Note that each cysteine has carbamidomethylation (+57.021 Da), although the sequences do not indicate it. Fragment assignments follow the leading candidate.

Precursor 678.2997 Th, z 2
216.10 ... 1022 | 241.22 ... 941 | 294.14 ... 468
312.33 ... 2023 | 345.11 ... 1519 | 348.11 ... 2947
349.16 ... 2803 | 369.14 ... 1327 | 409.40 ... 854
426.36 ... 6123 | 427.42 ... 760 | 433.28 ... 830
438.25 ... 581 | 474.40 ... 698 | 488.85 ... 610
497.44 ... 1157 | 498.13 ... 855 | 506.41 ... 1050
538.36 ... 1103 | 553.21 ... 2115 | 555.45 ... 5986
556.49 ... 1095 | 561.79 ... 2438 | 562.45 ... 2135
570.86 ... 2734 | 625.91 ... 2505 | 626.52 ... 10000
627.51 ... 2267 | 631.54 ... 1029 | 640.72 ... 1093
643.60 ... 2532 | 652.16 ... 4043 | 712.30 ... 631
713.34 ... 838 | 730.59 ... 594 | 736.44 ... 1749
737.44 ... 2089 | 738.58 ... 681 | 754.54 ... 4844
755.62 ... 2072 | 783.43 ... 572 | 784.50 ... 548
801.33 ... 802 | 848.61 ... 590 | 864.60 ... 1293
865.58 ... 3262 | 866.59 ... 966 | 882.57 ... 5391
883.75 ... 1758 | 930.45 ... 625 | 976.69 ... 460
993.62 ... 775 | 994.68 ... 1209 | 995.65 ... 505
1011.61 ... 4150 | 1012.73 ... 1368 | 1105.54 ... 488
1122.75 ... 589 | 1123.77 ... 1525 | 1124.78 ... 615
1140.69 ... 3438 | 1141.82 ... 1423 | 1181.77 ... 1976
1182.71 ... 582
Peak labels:
- 312.33: y2 +HR
- 426.36: y3 +N
- 555.45: y4 +E
- 626.52: y5 +A
- 754.54: y6 +Q
- 882.57: y7 +Q
- 1011.61: y8 +E
- 506.41: y8 2+
- 1140.69: y9 +E
- 570.86: y9 2+
- 474.40: b4
- 730.59: b6 +QQ
- 930.45: b8 +AE
- 1181.77: b10 +NH
- 409.40: y3-NH3
- 538.36: y4-NH3
- 737.44: y6-NH3
- 864.60: y7-H2O
- 865.58: y7-NH3
- 993.62: y8-H2O
- 1122.75: y9-H2O
- 712.30: b6-H2O
- 713.34: b6-NH3
- 783.43: b7-H2O
- 427.42: y3 isotope
- 556.49: y4 isotope
- 627.51: y5 isotope
- 738.58: y6-NH3 isotope
- 755.62: y6 isotope
- 866.59: y7-NH3 isotope
- 883.75: y7 isotope
- 1012.73: y8 isotope
- 1141.82: y9 isotope
- 1182.71: b10 isotope
Sequence: SQEEQQAENHR
Est. probability: 0.99
Modified residues: none | Molecular formula: C52H82N20O23 | Calculated mass: 1354.5862 Da | Explained intensity: 64% | Bond coverage: 9 of 10 | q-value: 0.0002 | Protein: GTP pyrophosphokinase (relA, O54408) | Neutral mass: 1354.585 Da

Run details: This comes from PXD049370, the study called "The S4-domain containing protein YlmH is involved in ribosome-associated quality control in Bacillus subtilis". Sample source (organism): Bacillus subtilis subsp. subtilis str. 168. Recorded for this sample: strain: 168; material: cells; medium: LB; extract: anti-FLAG affinity pull-down, in-gel tryptic digest. Protease for the digest: trypsin. Note that the instrument was Q Exactive Plus. The fragment scans are low resolution (about ±0.5 m/z).